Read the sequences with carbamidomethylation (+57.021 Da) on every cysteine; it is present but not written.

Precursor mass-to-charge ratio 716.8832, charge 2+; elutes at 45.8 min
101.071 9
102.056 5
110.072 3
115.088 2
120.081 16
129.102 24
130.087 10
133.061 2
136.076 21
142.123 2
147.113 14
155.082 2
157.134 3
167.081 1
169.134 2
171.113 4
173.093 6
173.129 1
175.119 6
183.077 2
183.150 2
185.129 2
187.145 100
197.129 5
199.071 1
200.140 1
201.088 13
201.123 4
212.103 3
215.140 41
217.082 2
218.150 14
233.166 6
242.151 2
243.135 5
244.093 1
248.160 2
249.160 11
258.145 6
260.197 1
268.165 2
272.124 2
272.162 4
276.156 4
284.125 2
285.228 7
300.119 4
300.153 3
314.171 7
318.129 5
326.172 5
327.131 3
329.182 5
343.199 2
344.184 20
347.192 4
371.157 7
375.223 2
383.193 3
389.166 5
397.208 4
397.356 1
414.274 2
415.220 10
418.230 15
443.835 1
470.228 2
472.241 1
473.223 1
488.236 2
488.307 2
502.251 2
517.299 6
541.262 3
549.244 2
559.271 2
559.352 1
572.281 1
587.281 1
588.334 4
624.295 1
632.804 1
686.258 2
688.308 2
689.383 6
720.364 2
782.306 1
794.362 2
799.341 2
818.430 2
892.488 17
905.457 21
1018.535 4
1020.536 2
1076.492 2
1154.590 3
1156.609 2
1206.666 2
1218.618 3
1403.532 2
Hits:
1. TLEAISETAVAEAK, very strong, 99%
Theoretical neutral mass: 1431.7457 Da
Precursor error: +4.3 ppm
Bonds covered: 12 of 13
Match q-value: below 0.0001
Order not shown by the fragments: T1-L2
Ion assignments: 147.113 = y1; 218.150 = y2; 347.192 = y3; 418.230 = y4; 517.299 = y5; 588.334 = y6; 689.383 = y7; 818.430 = y8; 905.457 = y9; 1018.535 = y10; 1218.618 = y12; 215.140 = b2; 344.184 = b3; 415.220 = b4; 129.102 = y1-18; 130.087 = y1-17; 200.140 = y2-18; 201.123 = y2-17; 329.182 = y3-18; 197.129 = b2-18; 326.172 = b3-18; 397.208 = b4-18; 187.145 = a2; 155.082 = internal TA-18; 157.134 = internal AI-28; 171.113 = internal AV; 173.093 = internal TA; 183.077 = internal EA-18; 185.129 = internal AI; 199.071 = internal SE-18; 201.088 = internal EA; 217.082 = internal SE; 242.151 = internal AVA; 243.135 = internal LE; 272.124 = internal AEA; 272.162 = internal AIS; 300.119 = internal SET-18; 314.171 = internal LEA; 318.129 = internal SET; 343.199 = internal TAVA; 389.166 = internal SETA; 102.056 = imm E

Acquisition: Sample conditions: material: cell pellet. The peptides come from proteins digested with trypsin. Measured on Q Exactive.